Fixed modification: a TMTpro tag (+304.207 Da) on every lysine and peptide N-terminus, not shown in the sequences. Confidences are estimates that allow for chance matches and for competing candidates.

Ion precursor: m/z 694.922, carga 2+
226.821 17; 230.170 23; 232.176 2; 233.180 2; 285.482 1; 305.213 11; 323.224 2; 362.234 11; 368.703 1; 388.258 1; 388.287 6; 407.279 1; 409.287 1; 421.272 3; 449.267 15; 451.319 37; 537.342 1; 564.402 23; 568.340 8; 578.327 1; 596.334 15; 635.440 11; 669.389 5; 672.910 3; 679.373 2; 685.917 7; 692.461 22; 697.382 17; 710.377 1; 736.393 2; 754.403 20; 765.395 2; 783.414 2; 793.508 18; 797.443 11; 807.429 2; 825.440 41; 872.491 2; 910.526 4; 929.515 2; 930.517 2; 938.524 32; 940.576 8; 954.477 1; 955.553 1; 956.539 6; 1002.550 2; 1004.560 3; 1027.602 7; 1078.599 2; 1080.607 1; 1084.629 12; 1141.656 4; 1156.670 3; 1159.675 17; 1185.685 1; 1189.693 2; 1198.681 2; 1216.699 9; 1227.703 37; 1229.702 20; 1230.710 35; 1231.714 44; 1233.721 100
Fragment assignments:
y1+ 451.319
y2+ 564.402
y3+ 635.440
y4+ 692.461
y5+ 793.508
y6+ 940.576
y7+ 1027.602
b1+ 362.234
b2+ 449.267
b3+ 596.334
b4+ 697.382
b5+ 754.403
b6+ 825.440
b7+ 938.524
b3-H2O+ 578.327
b4-H2O+ 679.373
b5-H2O+ 736.393
b6-H2O+ 807.429
a2+ 421.272
a3+ 568.340
a4+ 669.389
a6+ 797.443
a7+ 910.526
p-H2O++ 685.917
tag ion 305.213
Peptide call: GSFTGALK (prob. 0.99)
Molecular formula: C51[13C]14H107N11[15N]4O17 | Theoretical neutral mass: 1387.8320 Da | Explained intensity: 47% | Bonds covered: 7 of 7 | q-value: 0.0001 | Neutral mass: 1387.829 Da

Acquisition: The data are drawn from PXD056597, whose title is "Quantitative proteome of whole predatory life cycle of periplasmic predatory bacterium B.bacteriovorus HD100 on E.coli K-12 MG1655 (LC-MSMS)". The sample derives from Bdellovibrio bacteriovorus HD100. Conditions of this sample: strain: HD100 and K-12 MG1655; material: cell pellet; genotype: wild type; medium: Ca/HEPES buffer. The enzyme used for digestion was trypsin. Instrument for these spectra: Orbitrap Fusion Lumos.